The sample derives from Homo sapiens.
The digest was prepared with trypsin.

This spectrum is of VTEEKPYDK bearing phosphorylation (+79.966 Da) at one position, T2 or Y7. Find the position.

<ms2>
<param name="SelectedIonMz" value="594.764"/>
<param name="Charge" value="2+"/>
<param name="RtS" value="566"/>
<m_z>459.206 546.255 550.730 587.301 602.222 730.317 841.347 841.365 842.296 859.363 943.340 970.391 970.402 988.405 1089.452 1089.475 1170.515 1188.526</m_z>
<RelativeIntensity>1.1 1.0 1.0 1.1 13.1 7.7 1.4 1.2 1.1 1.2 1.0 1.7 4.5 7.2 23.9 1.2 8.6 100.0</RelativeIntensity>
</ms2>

y4 at 602.222, y5 at 730.317 and y7 at 988.405: consistent with Y7, not with T2. The modification is assigned to Y7: VTEEKPY(ph)DK.

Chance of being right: 99%
Labelled peaks: 459.21 b4; 587.30 b5; 602.22 y4; 730.32 y5; 841.35 y6-H2O; 859.36 y6; 970.39 y7-H2O; 988.41 y7; 1089.45 y8; 1188.53 precursor